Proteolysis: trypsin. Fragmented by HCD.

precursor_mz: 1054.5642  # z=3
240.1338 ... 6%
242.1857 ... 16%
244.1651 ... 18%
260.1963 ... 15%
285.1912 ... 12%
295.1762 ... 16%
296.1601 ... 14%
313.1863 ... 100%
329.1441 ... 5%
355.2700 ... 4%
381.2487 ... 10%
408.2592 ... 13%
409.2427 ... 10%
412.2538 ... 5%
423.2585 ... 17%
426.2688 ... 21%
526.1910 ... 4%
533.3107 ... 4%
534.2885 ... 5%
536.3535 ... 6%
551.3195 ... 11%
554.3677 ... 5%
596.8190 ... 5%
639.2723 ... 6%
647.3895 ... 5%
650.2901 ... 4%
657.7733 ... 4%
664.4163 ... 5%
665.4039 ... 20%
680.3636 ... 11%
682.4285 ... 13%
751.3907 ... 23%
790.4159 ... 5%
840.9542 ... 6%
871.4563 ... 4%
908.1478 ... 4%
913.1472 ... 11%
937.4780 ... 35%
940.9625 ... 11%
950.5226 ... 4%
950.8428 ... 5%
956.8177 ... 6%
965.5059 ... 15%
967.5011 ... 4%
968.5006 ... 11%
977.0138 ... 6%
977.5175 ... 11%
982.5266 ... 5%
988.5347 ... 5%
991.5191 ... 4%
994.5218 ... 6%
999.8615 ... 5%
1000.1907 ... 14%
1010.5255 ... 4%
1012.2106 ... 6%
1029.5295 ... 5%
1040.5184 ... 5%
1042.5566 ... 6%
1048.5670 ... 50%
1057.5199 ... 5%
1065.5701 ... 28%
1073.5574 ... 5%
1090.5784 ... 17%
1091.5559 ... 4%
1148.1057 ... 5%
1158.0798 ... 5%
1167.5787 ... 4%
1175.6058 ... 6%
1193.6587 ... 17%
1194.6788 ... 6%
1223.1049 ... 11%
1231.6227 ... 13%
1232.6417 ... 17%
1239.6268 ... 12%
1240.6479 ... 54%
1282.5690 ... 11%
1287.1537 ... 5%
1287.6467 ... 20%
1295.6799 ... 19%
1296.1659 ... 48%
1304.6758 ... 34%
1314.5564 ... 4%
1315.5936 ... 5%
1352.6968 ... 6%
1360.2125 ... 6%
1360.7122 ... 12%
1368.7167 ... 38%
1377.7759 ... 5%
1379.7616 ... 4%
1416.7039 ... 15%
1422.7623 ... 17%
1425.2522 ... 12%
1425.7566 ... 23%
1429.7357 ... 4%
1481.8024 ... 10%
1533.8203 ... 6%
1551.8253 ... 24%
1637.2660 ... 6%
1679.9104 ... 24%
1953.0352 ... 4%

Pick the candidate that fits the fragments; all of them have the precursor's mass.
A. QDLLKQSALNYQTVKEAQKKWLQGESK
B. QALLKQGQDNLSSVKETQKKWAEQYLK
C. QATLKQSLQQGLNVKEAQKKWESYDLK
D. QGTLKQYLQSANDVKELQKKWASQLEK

B.

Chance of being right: 0.99
Fragment assignments: y2-H2O 242.1857, y2 260.1963, a3 285.1912, b3-H2O 295.1762, b3-NH3 296.1601, b3 313.1863, int(AEQ) 329.1441, int(LLK) 355.2700, b4-H2O 408.2592, b4-NH3 409.2427, y3 423.2585, b4 426.2688, y4-H2O 533.3107, y4-NH3 534.2885, b5-H2O 536.3535, y4 551.3195, b5 554.3677, b11-NH3^2 596.8190, b6-H2O 664.4163, b6-NH3 665.4039, y5 680.3636, b6 682.4285, y6 751.3907, y7 937.4780, b9-NH3 965.5059, y16-NH3^2 968.5006, y16^2 977.0138, y16^2 iso1 977.5175, b9 982.5266, precursor-H2O^3 1048.5670, y8 1065.5701, y18^2 1090.5784, y19^2 1148.1057, y9 1193.6587, y21-H2O^2 1231.6227, y21^2 1240.6479, y22-H2O^2 1295.6799, y22-NH3^2 1296.1659, y22^2 1304.6758, y23-NH3^2 1360.2125, y23-NH3^2 iso1 1360.7122, y23^2 1368.7167, y11 1422.7623, y24^2 1425.2522, y24^2 iso1 1425.7566, y25^2 1481.8024, y12-H2O 1533.8203, y12 1551.8253, y13 1679.9104, y16 1953.0352